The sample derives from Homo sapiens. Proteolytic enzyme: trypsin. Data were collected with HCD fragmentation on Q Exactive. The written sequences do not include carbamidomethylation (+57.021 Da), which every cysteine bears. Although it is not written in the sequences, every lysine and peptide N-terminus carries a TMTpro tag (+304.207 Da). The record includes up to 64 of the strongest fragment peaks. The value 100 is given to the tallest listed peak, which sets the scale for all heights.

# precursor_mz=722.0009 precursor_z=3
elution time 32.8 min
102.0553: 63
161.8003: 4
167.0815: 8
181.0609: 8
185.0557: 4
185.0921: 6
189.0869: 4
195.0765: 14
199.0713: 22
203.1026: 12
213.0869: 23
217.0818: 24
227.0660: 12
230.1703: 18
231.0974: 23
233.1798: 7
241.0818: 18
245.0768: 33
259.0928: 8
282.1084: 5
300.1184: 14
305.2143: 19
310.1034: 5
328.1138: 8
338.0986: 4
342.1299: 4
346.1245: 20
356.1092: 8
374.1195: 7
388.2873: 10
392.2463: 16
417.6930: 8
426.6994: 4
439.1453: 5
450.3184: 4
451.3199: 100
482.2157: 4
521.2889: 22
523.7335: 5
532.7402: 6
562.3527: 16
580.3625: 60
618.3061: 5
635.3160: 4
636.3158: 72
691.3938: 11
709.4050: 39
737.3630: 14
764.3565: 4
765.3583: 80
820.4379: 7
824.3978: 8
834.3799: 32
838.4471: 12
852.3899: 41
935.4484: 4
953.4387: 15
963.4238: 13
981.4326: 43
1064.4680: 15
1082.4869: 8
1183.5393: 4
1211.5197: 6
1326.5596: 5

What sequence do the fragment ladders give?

The precursor ion at m/z 722.0009 carries charge 3+, so its neutral mass is 2162.981 Da.

y series, read from the C-terminus, starting from water plus a proton (19.018):
y1 451.3199: +432.3021 = K(+304.21)
y2 580.3625: +129.0426 = E
y3 709.4050: +129.0425 = E
y4 838.4471: +129.0421 = E
Taking the last y ion from MH+ leaves 1325.54 = a stretch of undetermined residues

b series (read from the N-terminus; start 1.007, a proton):
b1 392.2463: +391.2390 = S with the terminal +304.21
b2 521.2889: +129.0426 = E
b3 636.3158: +115.0269 = D
b4 765.3583: +129.0425 = E
b5 852.3899: +87.0316 = S
b6 981.4326: +129.0427 = E
b7 1082.4869: +101.0543 = T
b8 1211.5197: +129.0328 = E
b9 1326.5596: +115.0399 = D

The peptide SEDESETEDEEEK is the match, with a theoretical mass of 2162.984 Da.

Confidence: 99%
Interpreted peaks:
| m/z | ion |
|---|---|
| 451.3199 | y1 |
| 580.3625 | y2 |
| 709.4050 | y3 |
| 838.4471 | y4 |
| 392.2463 | b1 |
| 521.2889 | b2 |
| 636.3158 | b3 |
| 765.3583 | b4 |
| 852.3899 | b5 |
| 981.4326 | b6 |
| 1082.4869 | b7 |
| 1211.5197 | b8 |
| 1326.5596 | b9 |
| 562.3527 | y2-H2O |
| 691.3938 | y3-H2O |
| 820.4379 | y4-H2O |
| 618.3061 | b3-H2O |
| 834.3799 | b5-H2O |
| 963.4238 | b6-H2O |
| 1064.4680 | b7-H2O |
| 737.3630 | a4 |
| 824.3978 | a5 |
| 953.4387 | a6 |
| 189.0869 | int ES-CO |
| 199.0713 | int ES-H2O |
| 203.1026 | int ET-CO |
| 213.0869 | int ET-H2O |
| 217.0818 | int ES |
| 227.0660 | int ED-H2O |
| 231.0974 | int ET |
| 241.0818 | int EE-H2O |
| 245.0768 | int ED |
| 259.0928 | int EE |
| 328.1138 | int ESE-H2O |
| 346.1245 | int ESE |
| 356.1092 | int EDE-H2O |
| 374.1195 | int EDE |
| 102.0553 | E immonium |
| 305.2143 | tag ion |